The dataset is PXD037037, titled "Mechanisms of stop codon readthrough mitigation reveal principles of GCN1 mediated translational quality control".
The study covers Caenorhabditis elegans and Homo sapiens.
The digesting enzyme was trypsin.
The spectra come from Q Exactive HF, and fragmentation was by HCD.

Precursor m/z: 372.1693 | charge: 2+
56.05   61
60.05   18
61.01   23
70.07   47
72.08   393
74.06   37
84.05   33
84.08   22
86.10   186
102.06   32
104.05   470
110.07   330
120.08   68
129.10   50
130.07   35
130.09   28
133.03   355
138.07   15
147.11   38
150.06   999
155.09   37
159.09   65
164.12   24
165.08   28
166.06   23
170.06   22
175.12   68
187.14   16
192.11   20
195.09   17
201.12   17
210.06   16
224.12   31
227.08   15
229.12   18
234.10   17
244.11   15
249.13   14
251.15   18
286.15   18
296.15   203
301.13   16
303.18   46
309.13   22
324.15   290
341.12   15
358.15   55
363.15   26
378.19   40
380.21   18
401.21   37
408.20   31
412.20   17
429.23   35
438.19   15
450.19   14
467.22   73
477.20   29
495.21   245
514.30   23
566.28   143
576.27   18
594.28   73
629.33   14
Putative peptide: HWGGGVM
Probability correct: 80%
Could also be: none of these, probability 20%
Matched peaks: {"72.08": "immonium V", "104.05": "immonium M", "110.07": "immonium H", "150.06": "y1", "159.09": "immonium W", "244.11": "internal WG", "249.13": "y2", "296.15": "a2", "301.13": "internal WGG", "324.15": "b2", "358.15": "internal WGGG", "363.15": "b3-H2O", "438.19": "b4", "467.22": "a5", "477.20": "b5-H2O", "495.21": "b5", "566.28": "a6", "576.27": "b6-H2O", "594.28": "b6"}